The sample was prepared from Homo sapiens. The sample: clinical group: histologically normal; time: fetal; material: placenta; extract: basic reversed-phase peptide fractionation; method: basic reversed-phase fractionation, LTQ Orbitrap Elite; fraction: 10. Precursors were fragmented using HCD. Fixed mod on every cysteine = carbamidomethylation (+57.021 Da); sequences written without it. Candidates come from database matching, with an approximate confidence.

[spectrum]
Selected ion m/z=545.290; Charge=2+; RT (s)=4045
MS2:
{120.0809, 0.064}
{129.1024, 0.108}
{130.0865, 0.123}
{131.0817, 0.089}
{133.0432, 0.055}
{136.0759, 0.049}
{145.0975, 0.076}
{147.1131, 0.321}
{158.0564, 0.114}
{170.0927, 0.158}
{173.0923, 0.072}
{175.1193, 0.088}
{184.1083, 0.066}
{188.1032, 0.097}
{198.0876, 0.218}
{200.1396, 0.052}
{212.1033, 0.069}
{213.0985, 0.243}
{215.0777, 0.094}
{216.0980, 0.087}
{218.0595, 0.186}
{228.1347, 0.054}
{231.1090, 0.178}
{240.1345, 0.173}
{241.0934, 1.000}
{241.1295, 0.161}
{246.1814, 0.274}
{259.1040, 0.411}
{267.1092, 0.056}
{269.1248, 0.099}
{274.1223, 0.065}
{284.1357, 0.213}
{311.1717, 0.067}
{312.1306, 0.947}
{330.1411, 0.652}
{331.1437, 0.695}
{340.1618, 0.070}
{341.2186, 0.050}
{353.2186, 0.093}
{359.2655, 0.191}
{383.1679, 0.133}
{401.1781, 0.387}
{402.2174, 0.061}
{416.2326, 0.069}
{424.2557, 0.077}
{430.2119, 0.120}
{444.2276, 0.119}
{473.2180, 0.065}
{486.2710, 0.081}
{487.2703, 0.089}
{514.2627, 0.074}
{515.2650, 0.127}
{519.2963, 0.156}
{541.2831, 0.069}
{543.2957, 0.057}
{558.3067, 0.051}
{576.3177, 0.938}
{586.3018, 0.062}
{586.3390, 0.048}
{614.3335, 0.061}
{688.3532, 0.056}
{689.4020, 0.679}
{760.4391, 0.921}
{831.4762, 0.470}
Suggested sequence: [Carbamyl]-GGTAALGCLVK, probability 0.99
PTMs: carbamylation on the N-terminus
Formula: C45H80N14O15S
Calculated monoisotopic mass: 1088.5648 Da
Neutral mass: 1088.565 Da
Matched peaks: 241.09 b3-H2O, 312.13 b4-H2O, 576.32 y5, 760.44 y7, 331.14 int. LGC, 689.40 y6, 330.14 b4, 831.48 y8, 259.10 b3, 401.18 b5, 147.11 y1, 246.18 y2, 359.27 y3, 218.06 int. GC, 231.11 a3, 519.30 y4, 383.17 b5-H2O, 130.09 y1-NH3, 430.21 int. GCLV, 444.23 int. LGCL, 158.06 b2, 129.10 y1-H2O, 486.27 y10-H2O++, 145.10 int. TA-CO, 514.26 b6, 173.09 int. TA, 274.12 int. CL, 133.04 imm(C(cam))